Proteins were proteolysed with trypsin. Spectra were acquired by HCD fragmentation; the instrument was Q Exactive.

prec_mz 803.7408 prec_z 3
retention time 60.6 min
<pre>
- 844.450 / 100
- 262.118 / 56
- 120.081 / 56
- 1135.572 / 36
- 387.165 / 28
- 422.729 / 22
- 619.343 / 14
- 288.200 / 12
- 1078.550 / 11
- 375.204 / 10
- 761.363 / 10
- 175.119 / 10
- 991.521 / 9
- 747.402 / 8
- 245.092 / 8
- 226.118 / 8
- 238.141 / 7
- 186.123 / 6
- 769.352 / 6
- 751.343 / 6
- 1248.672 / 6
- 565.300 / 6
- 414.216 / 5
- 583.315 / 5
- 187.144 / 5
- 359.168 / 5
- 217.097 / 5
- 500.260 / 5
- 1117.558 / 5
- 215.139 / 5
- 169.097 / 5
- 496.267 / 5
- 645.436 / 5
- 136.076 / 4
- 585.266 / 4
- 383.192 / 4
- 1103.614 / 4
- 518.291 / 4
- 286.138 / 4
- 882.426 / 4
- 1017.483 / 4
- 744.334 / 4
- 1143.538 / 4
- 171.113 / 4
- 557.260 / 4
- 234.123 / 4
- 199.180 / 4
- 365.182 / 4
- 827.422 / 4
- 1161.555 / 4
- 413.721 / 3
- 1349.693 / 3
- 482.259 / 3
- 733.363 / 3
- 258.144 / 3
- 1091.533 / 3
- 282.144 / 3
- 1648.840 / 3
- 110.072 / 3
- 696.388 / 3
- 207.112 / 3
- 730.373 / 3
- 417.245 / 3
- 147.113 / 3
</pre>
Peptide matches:
1. FNLPAW(+31.99)PTTTIGSFPQTTEIR (moderate)
Neutral mass: 2408.201 Da
Interpreted peaks:
844.450  y7
262.118  b2
120.081  F immonium
1135.572  y10
387.165  PAW(+31.99) internal
422.729  y7^2+
619.343  y5
288.200  y2
1078.550  y9
375.204  b3
761.363  b6
175.119  y1
991.521  y8
747.402  y6
245.092  b2-NH3
226.118  PQ internal
1248.672  y11
414.216  y7-NH3^2+
187.144  TI-CO internal
1117.558  y10-H2O
215.139  TI internal
169.097  PA internal
496.267  y8^2+
585.266  PAW(+31.99)PT internal
518.291  y4
744.334  b6-NH3
1143.538  b10-H2O
171.113  IG internal
234.123  a2
827.422  y7-NH3
1161.555  b10
413.721  y7-H2O^2+
1349.693  y12
733.363  a6
258.144  IGS internal
1648.840  y15
730.373  y6-NH3
417.245  y3